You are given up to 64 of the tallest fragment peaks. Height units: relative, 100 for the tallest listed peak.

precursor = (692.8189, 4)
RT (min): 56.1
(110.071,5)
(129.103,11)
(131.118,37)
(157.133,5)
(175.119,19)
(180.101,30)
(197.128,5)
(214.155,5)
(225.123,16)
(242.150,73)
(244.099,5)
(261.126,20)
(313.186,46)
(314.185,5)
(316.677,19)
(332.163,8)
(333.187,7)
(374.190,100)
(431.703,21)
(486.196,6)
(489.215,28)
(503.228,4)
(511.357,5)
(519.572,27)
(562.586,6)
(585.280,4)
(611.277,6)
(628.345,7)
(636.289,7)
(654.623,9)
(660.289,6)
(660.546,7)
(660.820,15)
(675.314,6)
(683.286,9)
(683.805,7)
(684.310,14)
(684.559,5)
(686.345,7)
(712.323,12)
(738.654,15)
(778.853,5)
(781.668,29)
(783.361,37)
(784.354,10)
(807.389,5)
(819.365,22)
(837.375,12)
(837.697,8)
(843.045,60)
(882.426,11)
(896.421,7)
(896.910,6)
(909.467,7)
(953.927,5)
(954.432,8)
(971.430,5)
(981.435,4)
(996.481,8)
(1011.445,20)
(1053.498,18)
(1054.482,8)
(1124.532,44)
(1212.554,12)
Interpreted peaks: 110.071 (imm H); 175.119 (y1); 214.155 (a2); 225.123 (b2-NH3); 242.150 (b2); 313.186 (b3); 316.677 (y5++); 374.190 (y6++); 431.703 (y7++); 489.215 (y8++); 519.572 (y13+++); 562.586 (y14+++); 636.289 (b16+++); 654.623 (y16+++); 738.654 (y18+++); 778.853 (y13++); 781.668 (y19+++); 807.389 (b7); 819.365 (y20+++); 843.045 (y21+++); 896.421 (b15++); 953.927 (b16++); 954.432 (b16++ isotope); 981.435 (y16++); 1011.445 (b17++); 1212.554 (b10)
Leading candidate: LQAIEHDFEEPRNPDDDDRATER
Posterior probability: 0.99
Other contenders: none
Molecular formula: C114H174N36O45
Theoretical neutral mass: 2767.2434 Da
Precursor mass error: +1.1 ppm
Cleavages seen: 12 of 22
Protein match: TraR/DksA family transcriptional regulator (E0H31_08175, A0A8G2J0E0)
Protein positions: 31-53
Observed mass: 2767.246 Da
Residues the ladder does not order: L1-Q2, H6-D7, F8-E9, P11-D15, R19-E22
Probably co-isolated: IM(ox)AGNVATYDGTR/2 at m/z 692.83, with 261.126 (b2); 332.163 (b3); 333.187 (y3); 503.228 (b5); 611.277 (y5); 712.323 (y6); 783.361 (y7); 882.426 (y8); 1053.498 (y10); 1124.532 (y11)

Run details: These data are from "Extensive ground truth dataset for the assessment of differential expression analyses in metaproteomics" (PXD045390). Protease for the digest: trypsin. Instrument used: Orbitrap Exploris 480. Fragmentation used: HCD.